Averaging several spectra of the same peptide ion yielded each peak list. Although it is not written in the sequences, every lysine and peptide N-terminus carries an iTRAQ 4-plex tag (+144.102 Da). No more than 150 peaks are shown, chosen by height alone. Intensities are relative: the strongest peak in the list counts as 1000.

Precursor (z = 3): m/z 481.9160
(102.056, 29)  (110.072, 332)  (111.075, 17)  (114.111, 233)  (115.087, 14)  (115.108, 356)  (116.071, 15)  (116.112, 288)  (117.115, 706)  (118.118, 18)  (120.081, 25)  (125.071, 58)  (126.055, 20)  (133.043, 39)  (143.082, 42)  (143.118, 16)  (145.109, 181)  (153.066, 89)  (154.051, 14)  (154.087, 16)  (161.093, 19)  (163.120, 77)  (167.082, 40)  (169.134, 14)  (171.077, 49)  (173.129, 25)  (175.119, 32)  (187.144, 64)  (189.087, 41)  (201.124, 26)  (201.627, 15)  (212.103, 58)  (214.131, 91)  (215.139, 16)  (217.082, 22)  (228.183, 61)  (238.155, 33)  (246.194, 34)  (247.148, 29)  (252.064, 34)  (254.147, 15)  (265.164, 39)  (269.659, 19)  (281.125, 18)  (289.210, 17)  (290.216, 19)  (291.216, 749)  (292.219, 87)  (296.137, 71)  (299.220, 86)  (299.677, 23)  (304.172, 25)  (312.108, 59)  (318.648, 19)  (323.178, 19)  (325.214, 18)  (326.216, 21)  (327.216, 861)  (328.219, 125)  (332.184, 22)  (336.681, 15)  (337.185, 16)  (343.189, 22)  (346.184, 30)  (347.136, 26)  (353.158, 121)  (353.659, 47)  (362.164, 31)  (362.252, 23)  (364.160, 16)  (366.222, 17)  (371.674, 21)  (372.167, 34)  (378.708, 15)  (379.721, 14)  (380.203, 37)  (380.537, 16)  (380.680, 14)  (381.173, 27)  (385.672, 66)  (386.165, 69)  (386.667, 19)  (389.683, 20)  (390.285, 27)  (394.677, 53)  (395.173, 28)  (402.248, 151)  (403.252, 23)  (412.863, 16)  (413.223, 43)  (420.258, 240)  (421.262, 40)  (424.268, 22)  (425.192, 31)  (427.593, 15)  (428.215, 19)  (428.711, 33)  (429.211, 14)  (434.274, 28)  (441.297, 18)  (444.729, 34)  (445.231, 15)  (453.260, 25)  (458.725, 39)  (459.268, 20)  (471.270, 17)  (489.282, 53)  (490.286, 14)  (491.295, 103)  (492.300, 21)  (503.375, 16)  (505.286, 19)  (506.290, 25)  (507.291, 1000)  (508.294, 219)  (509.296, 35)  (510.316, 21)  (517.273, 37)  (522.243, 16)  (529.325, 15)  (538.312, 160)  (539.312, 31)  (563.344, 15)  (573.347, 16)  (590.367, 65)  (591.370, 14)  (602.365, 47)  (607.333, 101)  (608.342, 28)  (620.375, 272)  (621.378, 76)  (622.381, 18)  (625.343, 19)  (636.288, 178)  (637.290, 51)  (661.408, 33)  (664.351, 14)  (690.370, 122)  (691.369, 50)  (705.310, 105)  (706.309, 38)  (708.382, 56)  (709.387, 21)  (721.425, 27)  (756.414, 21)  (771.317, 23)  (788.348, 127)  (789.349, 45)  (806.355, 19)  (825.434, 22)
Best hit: S[+79.9663]LPNSTLSEK, 99%
Mods: phosphorylation on S1 | Chemical formula: C53[13C]6H103N14[15N]2O23P | Intensity explained: 65% | Bonds covered: 9 of 9 | Protein: Pleckstrin homology domain-containing family O member 2 (Plekho2, Q8K124) | Residues whose order the peaks leave open: none
Assignments:
y1 291.216
y2 420.258
y3 507.291
y3(2+) 254.147
y4 620.375
y5 721.425
b1 312.108
b2 425.192
b3 522.243
b4 636.288
y2-H2O 402.248
y3-H2O 489.282
y4-H2O 602.365
b2-H3PO4 327.216
b3-H3PO4 424.268
b4-H3PO4 538.312
b5-H3PO4 625.343
b5-H2O 705.310
b6-H2O 806.355
int(ST-CO) 161.093
int(ST-H2O) 171.077
int(LS-CO) 173.129
int(TL-CO) 187.144
int(ST) 189.087
int(LS) 201.124
int(PN) 212.103
int(TL) 215.139
int(SE) 217.082
E immonium 102.056
intact tag 145.109
reporter 114.111
reporter 115.108
reporter 116.112
reporter 117.115
reporter M+1 118.118
y1 M+1 292.219
b2-H3PO4 M+1 328.219
y2-H2O M+1 403.252
y2 M+1 421.262
y3-H2O M+1 490.286
y3 M+1 508.294
y3 M+2 509.296
b4-H3PO4 M+1 539.312
y4 M+1 621.378
y4 M+2 622.381
b4 M+1 637.290
b5-H2O M+1 706.309

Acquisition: Sample origin: Mus musculus. The spectra were recorded with HCD fragmentation.